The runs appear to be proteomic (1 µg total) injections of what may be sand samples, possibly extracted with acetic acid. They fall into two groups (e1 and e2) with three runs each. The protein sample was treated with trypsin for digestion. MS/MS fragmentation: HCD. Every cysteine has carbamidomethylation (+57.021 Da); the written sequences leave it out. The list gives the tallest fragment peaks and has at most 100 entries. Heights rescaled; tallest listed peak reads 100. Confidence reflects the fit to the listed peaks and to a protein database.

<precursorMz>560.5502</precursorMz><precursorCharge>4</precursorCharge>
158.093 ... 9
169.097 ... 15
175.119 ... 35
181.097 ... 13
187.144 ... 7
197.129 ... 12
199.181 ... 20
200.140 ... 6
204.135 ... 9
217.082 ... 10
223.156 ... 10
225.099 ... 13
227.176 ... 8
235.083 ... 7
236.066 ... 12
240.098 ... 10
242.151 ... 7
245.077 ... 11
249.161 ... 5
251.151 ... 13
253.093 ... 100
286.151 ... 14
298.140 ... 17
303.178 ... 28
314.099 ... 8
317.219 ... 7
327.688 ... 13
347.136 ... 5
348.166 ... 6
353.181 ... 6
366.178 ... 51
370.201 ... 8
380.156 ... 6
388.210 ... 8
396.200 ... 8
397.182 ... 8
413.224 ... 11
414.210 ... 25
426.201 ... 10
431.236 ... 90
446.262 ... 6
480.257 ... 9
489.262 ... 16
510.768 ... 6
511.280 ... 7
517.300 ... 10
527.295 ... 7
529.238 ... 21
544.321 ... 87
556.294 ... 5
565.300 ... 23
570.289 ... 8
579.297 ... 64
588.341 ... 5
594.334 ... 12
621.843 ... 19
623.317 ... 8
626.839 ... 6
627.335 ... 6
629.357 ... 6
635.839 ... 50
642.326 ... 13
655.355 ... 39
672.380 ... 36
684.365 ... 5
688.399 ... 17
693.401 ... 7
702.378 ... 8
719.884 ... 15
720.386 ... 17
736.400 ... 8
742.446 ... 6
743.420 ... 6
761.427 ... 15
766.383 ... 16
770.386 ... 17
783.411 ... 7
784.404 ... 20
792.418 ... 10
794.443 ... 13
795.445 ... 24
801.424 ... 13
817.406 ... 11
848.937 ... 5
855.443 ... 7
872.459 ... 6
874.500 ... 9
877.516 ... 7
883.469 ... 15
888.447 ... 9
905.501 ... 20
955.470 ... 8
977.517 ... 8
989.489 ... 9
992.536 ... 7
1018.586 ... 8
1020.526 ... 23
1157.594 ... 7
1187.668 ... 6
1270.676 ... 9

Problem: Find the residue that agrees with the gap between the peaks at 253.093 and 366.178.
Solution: The gap is 113.085, which matches leucine or isoleucine (L/I), residue mass 113.084.

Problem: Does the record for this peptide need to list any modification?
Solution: No reportable modification.

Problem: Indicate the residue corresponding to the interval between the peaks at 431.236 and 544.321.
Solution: The gap equals 113.085 and corresponds to leucine or isoleucine (L/I), which has a residue mass of 113.084.

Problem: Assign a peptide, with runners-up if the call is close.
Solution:
1) DHIYLQLHHLPAEQLQQR 0.99

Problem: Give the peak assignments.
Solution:
175.119 → y1
303.178 → y2
431.236 → y3
544.321 → y4
672.380 → y5
801.424 → y6
872.459 → y7
253.093 → b2
366.178 → b3
529.238 → b4
642.326 → b5
770.386 → b6
883.469 → b7
1020.526 → b8
510.768 → b8^2
1157.594 → b9
579.297 → b9^2
1270.676 → b10
635.839 → b10^2
684.365 → b11^2
719.884 → b12^2
480.257 → b12^3
784.404 → b13^2
158.093 → y1-NH3
286.151 → y2-NH3
413.224 → y3-H2O
414.210 → y3-NH3
527.295 → y4-NH3
655.355 → y5-NH3
783.411 → y6-H2O
235.083 → b2-H2O
348.166 → b3-H2O
570.289 → b9-H2O^2
626.839 → b10-H2O^2
225.099 → a2
992.536 → a8
556.294 → precursor-NH3^4
169.097 → int(PA)
223.156 → int(HI-CO)
242.151 → int(LQ)
251.151 → int(HI)
298.140 → int(PAE)
388.210 → int(LHH)
426.201 → int(PAEQ)
627.335 → b10-H2O^2 13C
720.386 → b12^2 13C

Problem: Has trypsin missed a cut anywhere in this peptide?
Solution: Zero.

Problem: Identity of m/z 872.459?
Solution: At m/z 872.459 the ion is y7, which denotes the last 7 residues (AEQLQQR), charge 1+.